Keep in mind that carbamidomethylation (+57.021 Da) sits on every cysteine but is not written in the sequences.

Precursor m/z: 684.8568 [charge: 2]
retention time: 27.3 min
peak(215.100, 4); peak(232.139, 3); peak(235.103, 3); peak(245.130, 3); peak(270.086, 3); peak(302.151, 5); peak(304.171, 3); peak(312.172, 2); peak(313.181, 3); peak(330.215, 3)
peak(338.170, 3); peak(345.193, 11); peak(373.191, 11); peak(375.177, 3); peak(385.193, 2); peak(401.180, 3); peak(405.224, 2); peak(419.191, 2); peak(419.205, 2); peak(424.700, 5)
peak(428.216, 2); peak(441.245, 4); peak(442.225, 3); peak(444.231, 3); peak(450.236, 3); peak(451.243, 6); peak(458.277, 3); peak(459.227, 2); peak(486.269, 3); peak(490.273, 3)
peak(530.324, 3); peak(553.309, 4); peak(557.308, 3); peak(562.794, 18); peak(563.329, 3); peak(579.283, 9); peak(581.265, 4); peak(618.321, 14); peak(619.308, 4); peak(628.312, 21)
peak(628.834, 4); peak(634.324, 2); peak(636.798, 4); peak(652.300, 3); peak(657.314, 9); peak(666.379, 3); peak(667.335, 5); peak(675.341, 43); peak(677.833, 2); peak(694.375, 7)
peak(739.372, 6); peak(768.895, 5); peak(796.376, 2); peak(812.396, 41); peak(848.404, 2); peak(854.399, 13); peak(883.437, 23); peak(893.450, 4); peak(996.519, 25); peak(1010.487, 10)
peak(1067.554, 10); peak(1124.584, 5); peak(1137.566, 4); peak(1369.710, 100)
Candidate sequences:
1. LMGALAHGGTLDGR	99%
Modifications: none
Matched intensity: 50%
Bond coverage: 9 of 13
Source protein: Beta-lactamase class C family protein (CCNA_00255, A0A0H3C4U3)
Order not fixed by the main ion series: G9-D12, G13-R14
Peak annotations:
peak(215.100, 4) [n/a]; peak(232.139, 3) [y2]; peak(235.103, 3) [n/a]; peak(245.130, 3) [b2]; peak(270.086, 3) [n/a]; peak(302.151, 5) [b3]; peak(304.171, 3) [n/a]; peak(312.172, 2) [n/a]; peak(313.181, 3) [n/a]; peak(330.215, 3) [n/a]
peak(338.170, 3) [y7++]; peak(345.193, 11) [a4]; peak(373.191, 11) [b4]; peak(375.177, 3) [n/a]; peak(385.193, 2) [n/a]; peak(401.180, 3) [n/a]; peak(405.224, 2) [n/a]; peak(419.191, 2) [n/a]; peak(419.205, 2) [n/a]; peak(424.700, 5) [n/a]
peak(428.216, 2) [n/a]; peak(441.245, 4) [n/a]; peak(442.225, 3) [y9++]; peak(444.231, 3) [n/a]; peak(450.236, 3) [n/a]; peak(451.243, 6) [n/a]; peak(458.277, 3) [a5]; peak(459.227, 2) [n/a]; peak(486.269, 3) [b5]; peak(490.273, 3) [n/a]
peak(530.324, 3) [n/a]; peak(553.309, 4) [n/a]; peak(557.308, 3) [b6]; peak(562.794, 18) [y12++]; peak(563.329, 3) [n/a]; peak(579.283, 9) [n/a]; peak(581.265, 4) [n/a]; peak(618.321, 14) [y6]; peak(619.308, 4) [y13-H2O++]; peak(628.312, 21) [y13++]
peak(628.834, 4) [n/a]; peak(634.324, 2) [n/a]; peak(636.798, 4) [n/a]; peak(652.300, 3) [n/a]; peak(657.314, 9) [n/a]; peak(666.379, 3) [n/a]; peak(667.335, 5) [n/a]; peak(675.341, 43) [y7]; peak(677.833, 2) [n/a]; peak(694.375, 7) [b7]
peak(739.372, 6) [n/a]; peak(768.895, 5) [n/a]; peak(796.376, 2) [n/a]; peak(812.396, 41) [y8]; peak(848.404, 2) [n/a]; peak(854.399, 13) [n/a]; peak(883.437, 23) [y9]; peak(893.450, 4) [n/a]; peak(996.519, 25) [y10]; peak(1010.487, 10) [n/a]
peak(1067.554, 10) [y11]; peak(1124.584, 5) [y12]; peak(1137.566, 4) [b12]; peak(1369.710, 100) [n/a]

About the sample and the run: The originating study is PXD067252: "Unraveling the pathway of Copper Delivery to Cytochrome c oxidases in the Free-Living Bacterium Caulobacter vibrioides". The sample was sourced from Caulobacter vibrioides NA1000. The digestion used trypsin. The mass spectrometer used for acquisition was timsTOF Pro.